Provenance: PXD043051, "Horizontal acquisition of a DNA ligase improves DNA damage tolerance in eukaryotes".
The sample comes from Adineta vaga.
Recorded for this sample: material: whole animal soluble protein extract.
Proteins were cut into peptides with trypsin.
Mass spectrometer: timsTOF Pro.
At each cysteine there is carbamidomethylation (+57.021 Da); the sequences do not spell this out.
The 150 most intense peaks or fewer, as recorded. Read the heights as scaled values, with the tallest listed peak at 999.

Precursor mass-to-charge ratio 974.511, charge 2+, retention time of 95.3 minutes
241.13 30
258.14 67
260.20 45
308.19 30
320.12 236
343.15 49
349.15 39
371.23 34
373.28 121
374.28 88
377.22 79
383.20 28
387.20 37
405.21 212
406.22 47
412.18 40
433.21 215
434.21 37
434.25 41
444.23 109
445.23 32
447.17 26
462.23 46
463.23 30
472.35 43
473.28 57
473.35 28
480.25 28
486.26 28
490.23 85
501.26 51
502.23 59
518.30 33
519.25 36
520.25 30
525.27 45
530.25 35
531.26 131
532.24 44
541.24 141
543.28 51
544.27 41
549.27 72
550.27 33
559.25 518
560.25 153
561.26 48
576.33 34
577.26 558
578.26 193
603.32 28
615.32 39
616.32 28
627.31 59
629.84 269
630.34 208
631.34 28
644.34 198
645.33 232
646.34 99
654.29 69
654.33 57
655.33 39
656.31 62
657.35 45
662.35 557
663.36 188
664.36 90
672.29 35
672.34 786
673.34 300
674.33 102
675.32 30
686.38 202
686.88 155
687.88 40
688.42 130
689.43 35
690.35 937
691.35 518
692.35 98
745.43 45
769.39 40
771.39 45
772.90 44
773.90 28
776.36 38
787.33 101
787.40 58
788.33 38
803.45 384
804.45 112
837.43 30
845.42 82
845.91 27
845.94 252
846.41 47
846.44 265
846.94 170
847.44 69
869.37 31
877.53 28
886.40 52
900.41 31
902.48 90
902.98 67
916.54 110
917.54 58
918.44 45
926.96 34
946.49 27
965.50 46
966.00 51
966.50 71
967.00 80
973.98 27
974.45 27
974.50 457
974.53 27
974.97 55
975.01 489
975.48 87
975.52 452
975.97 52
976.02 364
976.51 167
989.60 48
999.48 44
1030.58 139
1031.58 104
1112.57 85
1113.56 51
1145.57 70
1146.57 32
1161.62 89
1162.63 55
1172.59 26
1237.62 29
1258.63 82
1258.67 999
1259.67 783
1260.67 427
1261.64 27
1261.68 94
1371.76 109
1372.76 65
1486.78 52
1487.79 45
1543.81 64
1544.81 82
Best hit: no peptide assigned